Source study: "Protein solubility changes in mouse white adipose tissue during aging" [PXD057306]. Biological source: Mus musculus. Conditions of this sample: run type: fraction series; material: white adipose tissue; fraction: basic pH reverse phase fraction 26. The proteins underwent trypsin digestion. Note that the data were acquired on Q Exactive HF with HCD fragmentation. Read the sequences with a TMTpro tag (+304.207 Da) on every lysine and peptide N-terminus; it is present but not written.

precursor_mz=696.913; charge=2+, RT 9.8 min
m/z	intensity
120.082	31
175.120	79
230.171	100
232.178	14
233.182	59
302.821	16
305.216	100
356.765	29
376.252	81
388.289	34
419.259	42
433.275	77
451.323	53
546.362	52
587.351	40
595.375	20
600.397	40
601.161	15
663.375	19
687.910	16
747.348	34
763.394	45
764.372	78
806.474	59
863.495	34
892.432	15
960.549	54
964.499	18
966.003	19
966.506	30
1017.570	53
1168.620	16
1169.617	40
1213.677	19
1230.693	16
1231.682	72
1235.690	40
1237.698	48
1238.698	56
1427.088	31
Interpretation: AGPGPGGGSK
Chance of being right: 0.99
Alternative assignments: none found
Formula: C48[13C]14H103N13[15N]4O18
Matched intensity: 35%
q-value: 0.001
Source protein: C-type lectin domain family 14 member A (Clec14a, Q8VCP9)
Species: Mus musculus
Precursor neutral mass: 1391.811 Da
Interpreted peaks: 451.323 -> y1 | 595.375 -> y3 | 806.474 -> y6 | 863.495 -> y7 | 960.549 -> y8 | 1017.570 -> y9 | 376.252 -> b1 | 433.275 -> b2 | 587.351 -> b4 | 687.910 -> precursor-H2O²⁺ | 305.216 -> cleaved tag